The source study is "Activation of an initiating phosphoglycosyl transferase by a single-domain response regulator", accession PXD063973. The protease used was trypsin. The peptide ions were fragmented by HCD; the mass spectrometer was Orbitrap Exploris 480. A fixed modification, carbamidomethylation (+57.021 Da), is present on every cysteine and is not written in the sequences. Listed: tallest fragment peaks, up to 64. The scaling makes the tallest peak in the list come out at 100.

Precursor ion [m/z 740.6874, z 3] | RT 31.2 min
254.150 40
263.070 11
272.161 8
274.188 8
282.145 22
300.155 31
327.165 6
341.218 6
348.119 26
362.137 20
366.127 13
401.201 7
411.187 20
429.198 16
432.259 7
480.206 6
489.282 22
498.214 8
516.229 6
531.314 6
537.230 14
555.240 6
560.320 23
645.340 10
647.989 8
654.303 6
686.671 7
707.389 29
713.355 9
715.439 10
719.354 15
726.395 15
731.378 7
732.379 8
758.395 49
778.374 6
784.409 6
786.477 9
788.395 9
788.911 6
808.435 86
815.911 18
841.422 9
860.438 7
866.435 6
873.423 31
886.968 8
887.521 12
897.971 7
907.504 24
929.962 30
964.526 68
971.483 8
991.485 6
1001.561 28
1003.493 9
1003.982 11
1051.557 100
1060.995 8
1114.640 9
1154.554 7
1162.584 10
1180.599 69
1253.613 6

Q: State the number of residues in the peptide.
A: 18 amino acid residues.

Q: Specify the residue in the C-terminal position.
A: R, arginine.

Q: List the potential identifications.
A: VDM[Oxidation]LDDPELRELVEM[Oxidation]EVR 99%

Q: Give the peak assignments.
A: {"274.19": "y2", "778.37": "y6", "645.34": "y10^2", "758.40": "y12^2", "815.91": "y13^2", "873.42": "y14^2", "929.96": "y15^2", "1003.49": "y16^2", "1061.00": "y17^2", "362.14": "b3", "726.40": "y12-CH4SO^2", "841.42": "y14-CH4SO^2", "897.97": "y15-CH4SO^2", "971.48": "y16-CH4SO^2", "719.35": "parent-CH4SO^3"}
Probably mixed in: EGIESGVTFAGWVK, 2+, precursor 740.38. Ions: b3 300.16, b4 429.20, y3 432.26, y4 489.28, b5 516.23, y5 560.32, y6 707.39, y7 808.44, y8 907.50, y9 964.53, y10 1051.56, y11 1180.60